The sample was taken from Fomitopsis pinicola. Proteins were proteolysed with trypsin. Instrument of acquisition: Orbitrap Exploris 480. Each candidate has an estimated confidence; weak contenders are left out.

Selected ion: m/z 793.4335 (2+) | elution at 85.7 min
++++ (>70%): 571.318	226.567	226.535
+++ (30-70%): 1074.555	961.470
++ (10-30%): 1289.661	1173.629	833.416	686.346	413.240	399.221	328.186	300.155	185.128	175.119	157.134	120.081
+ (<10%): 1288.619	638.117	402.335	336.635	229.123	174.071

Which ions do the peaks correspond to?
120.081,imm F
157.134,a2
175.119,y1
185.128,b2
300.155,int(AID)
328.186,int(IDV)
399.221,int(AIDV)
413.240,b4
571.318,y5
686.346,y6
833.416,y7
961.470,y8
1074.555,y9
1173.629,y10

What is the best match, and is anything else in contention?
LAIDVIQFDPAVER, 0.98

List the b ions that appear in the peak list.
b2 and b4.